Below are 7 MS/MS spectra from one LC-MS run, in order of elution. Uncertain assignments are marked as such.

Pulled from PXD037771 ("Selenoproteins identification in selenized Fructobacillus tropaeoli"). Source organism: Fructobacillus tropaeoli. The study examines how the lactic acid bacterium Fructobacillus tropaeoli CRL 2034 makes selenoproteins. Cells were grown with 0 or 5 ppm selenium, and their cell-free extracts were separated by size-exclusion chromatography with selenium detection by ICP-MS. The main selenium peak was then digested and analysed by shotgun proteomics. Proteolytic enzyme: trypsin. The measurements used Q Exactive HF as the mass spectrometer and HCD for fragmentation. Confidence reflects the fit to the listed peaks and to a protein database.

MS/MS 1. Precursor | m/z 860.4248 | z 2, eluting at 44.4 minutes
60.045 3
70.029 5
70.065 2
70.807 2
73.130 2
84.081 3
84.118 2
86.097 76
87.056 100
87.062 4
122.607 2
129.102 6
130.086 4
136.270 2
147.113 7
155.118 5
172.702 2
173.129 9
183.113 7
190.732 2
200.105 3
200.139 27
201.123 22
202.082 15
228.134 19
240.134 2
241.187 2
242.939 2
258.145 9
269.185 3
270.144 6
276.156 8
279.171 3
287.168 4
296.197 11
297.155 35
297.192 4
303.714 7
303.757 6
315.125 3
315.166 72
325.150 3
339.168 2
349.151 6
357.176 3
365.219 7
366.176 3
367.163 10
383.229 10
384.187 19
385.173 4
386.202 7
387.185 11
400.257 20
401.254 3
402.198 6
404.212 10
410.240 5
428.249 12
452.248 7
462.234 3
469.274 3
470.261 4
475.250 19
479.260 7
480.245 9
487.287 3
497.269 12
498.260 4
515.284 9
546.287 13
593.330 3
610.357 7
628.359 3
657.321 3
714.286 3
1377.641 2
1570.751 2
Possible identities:
1) LSNLSLSTDDQAAQEK: 0.99
Explained peaks: y(1) = 147.113, y(2) = 276.156, y(3) = 404.212, y(4) = 475.250, y(5) = 546.287, b(2) = 201.123, b(3) = 315.166, b(4) = 428.249, b(5) = 515.284, b(6) = 628.359, y(1)-18 = 129.102, y(1)-17 = 130.086, y(2)-18 = 258.145, y(3)-18 = 386.202, y(3)-17 = 387.185, y(6)-17 = 657.321, b(2)-18 = 183.113, b(3)-18 = 297.155, b(4)-18 = 410.240, b(5)-18 = 497.269, b(5)-17 = 498.260, b(6)-18 = 610.357, a(2) = 173.129, a(3) = 287.168, a(4) = 400.257, a(5) = 487.287, internal-QA = 200.105, internal-NL-28 = 200.139, internal-SN = 202.082, internal-NL = 228.134, internal-SNLS = 402.198, immonium S = 60.045, immonium K-17 = 84.081, immonium L/I = 86.097, immonium N = 87.056

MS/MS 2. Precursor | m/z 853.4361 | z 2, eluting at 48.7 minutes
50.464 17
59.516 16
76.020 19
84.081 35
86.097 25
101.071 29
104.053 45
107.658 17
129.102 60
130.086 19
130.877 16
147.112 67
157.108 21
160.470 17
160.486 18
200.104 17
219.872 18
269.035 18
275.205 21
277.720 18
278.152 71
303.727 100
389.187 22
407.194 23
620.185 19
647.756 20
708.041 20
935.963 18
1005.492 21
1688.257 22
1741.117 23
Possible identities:
1) RPIITEASMAQTEMK: 0.60
2) other: 0.40
Explained peaks: y(1) = 147.112, y(2) = 278.152, y(3) = 407.194, y(1)-18 = 129.102, y(1)-17 = 130.086, y(3)-18 = 389.187, immonium K-17 = 84.081, immonium L/I = 86.097, immonium Q = 101.071, immonium M = 104.053

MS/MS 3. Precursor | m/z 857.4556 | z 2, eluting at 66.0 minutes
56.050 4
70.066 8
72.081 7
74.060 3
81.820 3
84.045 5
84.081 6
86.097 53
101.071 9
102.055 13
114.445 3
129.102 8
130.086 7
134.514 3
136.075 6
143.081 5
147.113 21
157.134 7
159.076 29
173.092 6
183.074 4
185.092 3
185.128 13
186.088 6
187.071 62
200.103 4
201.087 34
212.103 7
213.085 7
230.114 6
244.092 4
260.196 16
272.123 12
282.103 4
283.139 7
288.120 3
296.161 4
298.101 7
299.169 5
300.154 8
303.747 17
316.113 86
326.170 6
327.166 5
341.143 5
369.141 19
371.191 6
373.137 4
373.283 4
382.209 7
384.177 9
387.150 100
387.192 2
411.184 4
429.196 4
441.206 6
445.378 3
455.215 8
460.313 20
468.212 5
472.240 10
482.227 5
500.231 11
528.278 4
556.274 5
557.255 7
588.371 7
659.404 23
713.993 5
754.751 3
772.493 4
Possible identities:
1) DAEALGQGEAIAQSILK: 0.99
Explained peaks: y(1) = 147.113, y(2) = 260.196, y(3) = 373.283, y(4) = 460.313, y(5) = 588.371, y(6) = 659.404, y(7) = 772.493, b(2) = 187.071, b(3) = 316.113, b(4) = 387.150, b(5) = 500.231, b(6) = 557.255, y(1)-18 = 129.102, y(1)-17 = 130.086, b(3)-18 = 298.101, b(4)-18 = 369.141, b(5)-18 = 482.227, a(2) = 159.076, a(3) = 288.120, a(5) = 472.240, internal-AL-28 = 157.134, internal-AE-28 = 173.092, internal-AE-18 = 183.074, internal-AL = 185.128, internal-GQ = 186.088, internal-AQ = 200.103, internal-AE = 201.087, internal-AEA = 272.123, internal-LGQ = 299.169, internal-EALG = 371.191, immonium E-18 = 84.045, immonium K-17 = 84.081, immonium L/I = 86.097, immonium Q = 101.071, immonium E = 102.055

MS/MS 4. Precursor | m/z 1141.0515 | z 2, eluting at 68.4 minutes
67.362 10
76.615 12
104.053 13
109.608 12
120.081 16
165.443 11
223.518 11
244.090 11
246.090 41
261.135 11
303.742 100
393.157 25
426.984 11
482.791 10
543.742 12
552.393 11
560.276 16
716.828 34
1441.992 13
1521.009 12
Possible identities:
1) MNFTDQDPLIFSAIQQEGAR: 0.60
2) other: 0.40
Explained peaks: y(5) = 560.276, b(2) = 246.090, b(3) = 393.157, immonium M = 104.053, immonium F = 120.081

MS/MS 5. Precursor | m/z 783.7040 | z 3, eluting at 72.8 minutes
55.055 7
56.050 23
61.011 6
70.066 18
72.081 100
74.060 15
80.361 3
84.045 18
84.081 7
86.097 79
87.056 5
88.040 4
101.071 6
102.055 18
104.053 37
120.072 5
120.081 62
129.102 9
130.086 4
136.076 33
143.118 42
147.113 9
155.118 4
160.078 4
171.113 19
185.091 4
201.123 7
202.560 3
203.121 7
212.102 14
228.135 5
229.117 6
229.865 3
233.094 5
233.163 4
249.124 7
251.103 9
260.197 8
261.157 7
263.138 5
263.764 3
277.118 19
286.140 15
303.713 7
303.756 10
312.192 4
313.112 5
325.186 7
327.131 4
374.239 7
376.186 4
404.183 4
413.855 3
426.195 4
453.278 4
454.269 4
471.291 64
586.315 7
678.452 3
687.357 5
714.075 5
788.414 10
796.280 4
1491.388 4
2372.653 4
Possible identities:
1) GLDYYNDTIFEVMTTDPNLK: 0.90
Explained peaks: y(1) = 147.113, y(1)^2 = 74.060, y(2) = 260.197, y(3) = 374.239, y(4) = 471.291, y(5) = 586.315, y(7) = 788.414, b(2) = 171.113, b(3) = 286.140, y(1)-18 = 129.102, y(1)-17 = 130.086, y(4)-18 = 453.278, y(4)-17 = 454.269, a(2) = 143.118, internal-LD-28 = 201.123, internal-PN = 212.102, internal-NL = 228.135, internal-LD = 229.117, internal-MT = 233.094, internal-IF-28 = 233.163, internal-FE-28 = 249.124, internal-IF = 261.157, internal-FE = 277.118, internal-PNL = 325.186, internal-YY = 327.131, internal-FEV = 376.186, immonium P = 70.066, immonium V = 72.081, immonium E-18 = 84.045, immonium K-17 = 84.081, immonium L/I = 86.097, immonium N = 87.056, immonium D = 88.040, immonium E = 102.055, immonium M = 104.053, immonium F = 120.081, immonium Y = 136.076

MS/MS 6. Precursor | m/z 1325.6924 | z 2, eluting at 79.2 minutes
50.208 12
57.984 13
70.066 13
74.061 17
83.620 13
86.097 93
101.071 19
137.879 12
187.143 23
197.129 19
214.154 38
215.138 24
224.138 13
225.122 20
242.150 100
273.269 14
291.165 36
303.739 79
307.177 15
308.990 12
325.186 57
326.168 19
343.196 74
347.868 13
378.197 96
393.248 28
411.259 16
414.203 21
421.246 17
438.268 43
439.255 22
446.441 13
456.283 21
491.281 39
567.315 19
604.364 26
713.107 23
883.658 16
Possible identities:
1) QLTIQGSFINPNAFEDSLALLSSGK: 0.90
Explained peaks: y(3) = 291.165, y(4) = 378.197, y(5) = 491.281, y(6) = 604.364, b(2) = 242.150, b(3) = 343.196, b(4) = 456.283, b(2)-18 = 224.138, b(2)-17 = 225.122, b(3)-18 = 325.186, b(3)-17 = 326.168, b(4)-18 = 438.268, b(4)-17 = 439.255, b(5)-17 = 567.315, a(1) = 101.071, a(2) = 214.154, internal-LT-28 = 187.143, internal-LT-18 = 197.129, internal-LT = 215.138, immonium P = 70.066, immonium T = 74.061, immonium L/I = 86.097

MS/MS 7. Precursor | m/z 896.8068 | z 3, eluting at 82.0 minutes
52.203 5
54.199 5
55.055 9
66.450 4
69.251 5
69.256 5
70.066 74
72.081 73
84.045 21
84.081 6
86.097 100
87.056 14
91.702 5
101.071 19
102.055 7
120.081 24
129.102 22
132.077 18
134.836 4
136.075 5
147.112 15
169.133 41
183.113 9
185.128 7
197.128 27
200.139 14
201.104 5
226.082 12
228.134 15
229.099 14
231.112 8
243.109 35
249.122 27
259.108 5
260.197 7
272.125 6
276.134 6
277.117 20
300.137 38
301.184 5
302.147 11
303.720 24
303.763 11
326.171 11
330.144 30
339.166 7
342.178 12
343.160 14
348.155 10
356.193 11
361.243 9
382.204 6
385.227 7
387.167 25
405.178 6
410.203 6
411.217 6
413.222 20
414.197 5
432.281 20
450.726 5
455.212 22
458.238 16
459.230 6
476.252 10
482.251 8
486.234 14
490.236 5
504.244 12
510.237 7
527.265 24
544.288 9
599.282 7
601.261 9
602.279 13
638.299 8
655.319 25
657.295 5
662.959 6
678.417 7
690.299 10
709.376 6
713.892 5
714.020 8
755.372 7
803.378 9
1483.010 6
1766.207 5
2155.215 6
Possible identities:
1) EFAGVDALPMALNQVPVEEFVATIK: 0.90
Explained peaks: y(1) = 147.112, y(2) = 260.197, y(3) = 361.243, y(4) = 432.281, y(6) = 678.417, b(2) = 277.117, b(3) = 348.155, b(4) = 405.178, b(5) = 504.244, b(7) = 690.299, y(1)-18 = 129.102, b(2)-18 = 259.108, b(3)-18 = 330.144, b(4)-18 = 387.167, b(5)-18 = 486.234, b(6)-18 = 601.261, a(1) = 102.055, a(2) = 249.122, a(5) = 476.252, internal-VP-28 = 169.133, internal-AL = 185.128, internal-VP = 197.128, internal-LN-28 = 200.139, internal-PM-28 = 201.104, internal-LN = 228.134, internal-PM = 229.099, internal-NQ = 243.109, internal-GVD = 272.125, internal-FAG = 276.134, internal-PMA = 300.137, internal-PVE = 326.171, internal-NQV = 342.178, internal-AGVD = 343.160, internal-LNQ = 356.193, internal-ALPM = 413.222, internal-PVEE = 455.212, internal-PMALN = 527.265, internal-PVEEF = 602.279, internal-PMALNQ = 655.319, immonium P = 70.066, immonium V = 72.081, immonium E-18 = 84.045, immonium K-17 = 84.081, immonium L/I = 86.097, immonium N = 87.056, immonium Q = 101.071, immonium F = 120.081